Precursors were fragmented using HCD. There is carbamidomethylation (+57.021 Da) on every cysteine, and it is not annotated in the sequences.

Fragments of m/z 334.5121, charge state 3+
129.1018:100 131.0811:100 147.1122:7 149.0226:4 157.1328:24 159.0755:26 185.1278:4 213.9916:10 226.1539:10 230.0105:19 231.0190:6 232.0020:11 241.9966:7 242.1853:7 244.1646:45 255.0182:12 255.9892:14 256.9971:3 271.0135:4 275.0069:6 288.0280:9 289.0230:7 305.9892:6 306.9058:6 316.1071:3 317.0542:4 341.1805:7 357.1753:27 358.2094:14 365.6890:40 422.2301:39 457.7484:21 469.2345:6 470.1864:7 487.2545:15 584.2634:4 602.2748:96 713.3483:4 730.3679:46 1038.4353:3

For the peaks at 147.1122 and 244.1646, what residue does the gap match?
Subtraction gives 97.0524, which matches the residue mass of proline (P) (97.0528).

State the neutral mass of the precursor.
1000.514 Da, where the mass equals 3 times (m/z − 1.00728).

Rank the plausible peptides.
1) SALKDENPK, firm

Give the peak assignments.
147.1122 [y1], 244.1646 [y2], 358.2094 [y3], 602.2748 [y5], 730.3679 [y6], 365.6890 [y6^2], 422.2301 [y7^2], 457.7484 [y8^2], 159.0755 [b2], 129.1018 [y1-18], 226.1539 [y2-18], 341.1805 [y3-17], 469.2345 [y4-18], 584.2634 [y5-18], 713.3483 [y6-17], 357.1753 [y6-17^2], 131.0811 [a2], 157.1328 [internal AL-28], 185.1278 [internal AL], 242.1853 [internal LK]